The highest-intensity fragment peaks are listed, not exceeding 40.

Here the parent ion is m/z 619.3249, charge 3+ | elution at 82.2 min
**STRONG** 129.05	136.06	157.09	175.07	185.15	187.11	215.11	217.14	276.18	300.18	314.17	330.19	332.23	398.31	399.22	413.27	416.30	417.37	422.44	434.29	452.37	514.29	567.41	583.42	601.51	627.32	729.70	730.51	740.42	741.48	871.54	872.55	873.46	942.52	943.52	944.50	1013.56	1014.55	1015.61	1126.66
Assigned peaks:
157.09 → y1-H2O or a2
942.52 → y8
1013.56 → y9
185.15 → b2
871.54 → y7
740.42 → y6
300.18 → b3
514.29 → y4 or b5
627.32 → y5
1014.55 → y9 13C
175.07 → y1
1126.66 → y10
413.27 → y3
872.55 → y7 13C
422.44 → b8²⁺
314.17 → y5²⁺
943.52 → y8 13C
741.48 → y6 13C
729.70 → y13²⁺
276.18 → y2
Plausible peptides:
1. LADVDSELAAMLLTHTR 99%
Theoretical neutral mass: 1854.9509 Da
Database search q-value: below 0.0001
Source protein: Nephrocystin-4 (Nphp4, P59240)
Location: 879-895
Organism: Mus musculus
Order taken from the database: L1-A2, D5-E7, L13-T14

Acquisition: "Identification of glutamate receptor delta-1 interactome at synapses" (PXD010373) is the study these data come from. The sample derives from Mus musculus. Sample details: strain: Swiss; material: brain synaptic membrane fraction; time: postnatal day 15; extract: immunoprecipitation, on-bead tryptic digest. Digestion: trypsin. MS instrument: Orbitrap Fusion Lumos | fragmentation: HCD. Fragment masses are of low resolution, good to about 0.5 m/z.